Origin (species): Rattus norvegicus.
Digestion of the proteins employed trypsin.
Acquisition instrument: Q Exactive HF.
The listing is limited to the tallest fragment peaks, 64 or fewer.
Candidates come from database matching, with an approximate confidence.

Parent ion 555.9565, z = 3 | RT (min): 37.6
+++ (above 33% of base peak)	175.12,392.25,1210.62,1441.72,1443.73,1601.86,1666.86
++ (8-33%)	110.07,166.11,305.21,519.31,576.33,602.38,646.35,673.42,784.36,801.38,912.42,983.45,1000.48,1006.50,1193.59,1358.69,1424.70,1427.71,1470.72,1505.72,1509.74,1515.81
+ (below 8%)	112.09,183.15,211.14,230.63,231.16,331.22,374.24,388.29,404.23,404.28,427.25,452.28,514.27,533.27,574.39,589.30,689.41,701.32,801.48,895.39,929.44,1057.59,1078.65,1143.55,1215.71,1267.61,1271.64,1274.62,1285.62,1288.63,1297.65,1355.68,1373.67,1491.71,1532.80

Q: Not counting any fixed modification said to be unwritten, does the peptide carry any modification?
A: Yes, the peptide has a TMTpro tag on the N-terminus and oxidation on M6.

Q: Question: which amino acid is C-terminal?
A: Arginine, R.

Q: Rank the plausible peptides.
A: (+304.21)-SPLAQM(+15.99)EEERR
Est. probability: 99%

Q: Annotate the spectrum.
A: 1210.62 (y10-CH4SO) | 392.25 (b1) | 175.12 (y1) | 602.38 (b3) | 166.11 (y2++) | 673.42 (b4) | 305.21 (tag ion) | 801.38 (y6-CH4SO) | 1000.48 (y8-CH4SO) | 701.32 (y5-NH3) | 331.22 (y2) | 589.30 (y4) | 112.09 (immonium R-NH3) | 574.39 (a3) | 230.63 (y3++) | 929.44 (y7-CH4SO) | 801.48 (b5) | 1271.64 (b9-CH4SO) | 1274.62 (y10)

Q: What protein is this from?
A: Septin-7 (Septin7, Q9WVC0), residues 333 to 343 (shared; other genes: 2).

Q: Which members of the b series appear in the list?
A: b1, b3, b4 and b5.